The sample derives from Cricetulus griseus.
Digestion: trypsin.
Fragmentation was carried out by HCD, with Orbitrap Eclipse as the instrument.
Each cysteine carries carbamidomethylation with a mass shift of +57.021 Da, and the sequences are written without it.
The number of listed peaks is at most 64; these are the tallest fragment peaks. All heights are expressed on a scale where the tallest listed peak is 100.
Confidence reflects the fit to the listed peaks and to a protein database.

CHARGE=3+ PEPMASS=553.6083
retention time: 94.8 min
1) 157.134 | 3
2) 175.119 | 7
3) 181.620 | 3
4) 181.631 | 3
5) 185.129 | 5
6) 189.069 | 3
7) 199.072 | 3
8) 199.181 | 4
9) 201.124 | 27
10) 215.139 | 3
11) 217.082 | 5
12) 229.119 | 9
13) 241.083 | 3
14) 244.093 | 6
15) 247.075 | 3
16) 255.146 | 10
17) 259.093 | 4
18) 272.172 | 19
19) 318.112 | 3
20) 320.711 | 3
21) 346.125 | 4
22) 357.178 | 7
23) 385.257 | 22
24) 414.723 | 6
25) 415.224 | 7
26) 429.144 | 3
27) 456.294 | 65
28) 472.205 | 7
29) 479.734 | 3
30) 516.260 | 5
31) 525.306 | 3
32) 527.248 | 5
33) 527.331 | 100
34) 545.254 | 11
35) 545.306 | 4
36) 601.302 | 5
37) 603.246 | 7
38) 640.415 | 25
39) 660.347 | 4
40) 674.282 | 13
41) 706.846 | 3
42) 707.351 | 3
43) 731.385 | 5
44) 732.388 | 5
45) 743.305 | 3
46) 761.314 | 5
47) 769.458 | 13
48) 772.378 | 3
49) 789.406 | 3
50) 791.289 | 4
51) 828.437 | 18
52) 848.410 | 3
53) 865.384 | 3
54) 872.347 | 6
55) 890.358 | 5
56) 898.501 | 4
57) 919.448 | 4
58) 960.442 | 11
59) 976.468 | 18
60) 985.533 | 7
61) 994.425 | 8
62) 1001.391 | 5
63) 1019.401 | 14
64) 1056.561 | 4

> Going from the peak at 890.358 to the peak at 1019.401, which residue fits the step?
The two peaks differ by 129.043; this matches glutamate (E), residue mass 129.043.

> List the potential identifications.
DLQDMASEEIAALPR
Reliability: 0.99

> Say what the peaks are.
  157.134 IA-CO internal
  175.119 y(1)+
  185.129 IA internal
  199.072 SE-H2O internal
  201.124 a(2)+
  217.082 SE internal
  229.119 b(2)+
  241.083 EE-H2O internal
  244.093 QD internal
  247.075 DM internal
  255.146 y(2)-NH3+
  259.093 EE internal
  272.172 y(2)+
  318.112 DMA internal
  320.711 y(6)++
  346.125 SEE internal
  357.178 b(3)+
  385.257 y(3)+
  456.294 y(4)+
  472.205 b(4)+
  527.331 y(5)+
  603.246 b(5)+
  640.415 y(6)+
  674.282 b(6)+
  706.846 y(13)-H2O++
  707.351 y(13)-H2O++ isotope
  743.305 b(7)-H2O+
  761.314 b(7)+
  769.458 y(7)+
  872.347 b(8)-H2O+
  890.358 b(8)+
  898.501 y(8)+
  985.533 y(9)+
  1001.391 b(9)-H2O+
  1019.401 b(9)+
  1056.561 y(10)+
Probably co-isolated: LLENMPMPWEQIR/3 at m/z 552.95, with y(4)+ 545.306, b(5)+ 601.302, y(5)+ 731.385, y(6)+ 828.437